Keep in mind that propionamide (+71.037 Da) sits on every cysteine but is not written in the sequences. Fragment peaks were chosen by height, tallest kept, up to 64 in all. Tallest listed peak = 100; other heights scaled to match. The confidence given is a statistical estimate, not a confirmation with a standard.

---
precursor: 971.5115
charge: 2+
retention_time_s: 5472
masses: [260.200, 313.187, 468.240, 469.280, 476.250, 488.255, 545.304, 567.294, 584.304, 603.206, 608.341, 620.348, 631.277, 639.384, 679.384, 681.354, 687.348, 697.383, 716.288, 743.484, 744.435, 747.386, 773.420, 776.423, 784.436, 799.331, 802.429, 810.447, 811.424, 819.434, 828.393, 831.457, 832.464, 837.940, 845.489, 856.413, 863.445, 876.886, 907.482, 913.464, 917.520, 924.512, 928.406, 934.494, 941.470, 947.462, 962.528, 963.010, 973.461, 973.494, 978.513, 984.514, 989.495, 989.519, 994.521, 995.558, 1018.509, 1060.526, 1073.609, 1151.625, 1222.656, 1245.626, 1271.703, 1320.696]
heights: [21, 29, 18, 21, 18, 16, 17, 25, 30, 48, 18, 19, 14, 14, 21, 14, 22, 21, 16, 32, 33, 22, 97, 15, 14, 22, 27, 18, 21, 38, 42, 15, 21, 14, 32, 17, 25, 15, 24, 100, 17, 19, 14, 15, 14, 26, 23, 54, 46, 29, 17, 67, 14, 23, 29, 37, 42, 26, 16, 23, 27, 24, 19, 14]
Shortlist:
* QAIVGDINIACPGMLDLK: confident
Mods: only the fixed ones
Formula: C84H144N22O26S2
Precursor mass error: +1.1 ppm
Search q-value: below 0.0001
Protein: Acyl-CoA-binding domain-containing protein 7 (ACBD7, Q8N6N7)
Residues: 35-52
Precursor neutral mass: 1941.008 Da
Order taken from the database: A2-I3, V4-G5, P12-D16, L17-K18
Explained peaks:
773.420,y7+
963.010,precursor-NH3++
1018.509,y9+
995.558,b10+
584.304,b6+
313.187,b3+
947.462,y8+
863.445,y16-NH3++
907.482,y17++
1245.626,y11+
811.424,b8+
679.384,b7-H2O+
697.383,b7+
260.200,y2+
469.280,b5+
924.512,b9+
978.513,b10-NH3+

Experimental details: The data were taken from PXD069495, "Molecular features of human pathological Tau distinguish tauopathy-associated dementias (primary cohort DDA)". The sample was taken from Homo sapiens. The sample: material: cerebral cortex; clinical group: Alzheimer disease; extract: sarkosyl-insoluble fraction. The proteins were cleaved with trypsin. The instrument used was timsTOF Pro.